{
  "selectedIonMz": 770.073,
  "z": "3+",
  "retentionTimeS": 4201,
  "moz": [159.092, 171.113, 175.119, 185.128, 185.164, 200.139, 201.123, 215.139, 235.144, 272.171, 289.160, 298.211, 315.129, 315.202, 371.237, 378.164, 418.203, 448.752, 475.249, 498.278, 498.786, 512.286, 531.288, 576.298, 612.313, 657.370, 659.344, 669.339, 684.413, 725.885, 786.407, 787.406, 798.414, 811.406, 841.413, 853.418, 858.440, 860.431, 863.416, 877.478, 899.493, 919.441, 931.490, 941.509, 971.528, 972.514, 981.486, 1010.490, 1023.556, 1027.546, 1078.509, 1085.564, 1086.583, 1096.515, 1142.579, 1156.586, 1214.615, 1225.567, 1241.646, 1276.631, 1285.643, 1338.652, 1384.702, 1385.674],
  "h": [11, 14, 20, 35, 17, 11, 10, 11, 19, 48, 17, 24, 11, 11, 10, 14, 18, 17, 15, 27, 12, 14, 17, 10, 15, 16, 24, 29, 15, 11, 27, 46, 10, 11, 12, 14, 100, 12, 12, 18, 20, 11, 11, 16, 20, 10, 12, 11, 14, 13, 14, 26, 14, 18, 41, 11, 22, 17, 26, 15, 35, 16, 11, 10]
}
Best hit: RPDKDAQLVAENIAQQLENR
Posterior probability: 0.99
Other possibilities: n/a
Explained intensity: 40%
Bonds covered: 14 of 19
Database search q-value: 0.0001
Peaks accounted for:
175.119 y1
289.160 y2
315.129 internal DAQ
418.203 y3
512.286 b9++
531.288 y4
612.313 b5
659.344 y5
669.339 b12++
725.885 b13++
787.406 y6
811.406 b7
841.413 y7-NH3
858.440 y7
971.528 y8
1023.556 b9
1085.564 y9
1214.615 y10
1285.643 y11
1384.702 y12

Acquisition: Sample details: organism: human gut metagenome; material: feces; clinical group: healthy; extract: protein fraction from sequential DNA/RNA/protein extraction, in-gel tryptic digest. The proteins had been digested by trypsin. Note that the instrument was Q Exactive HF.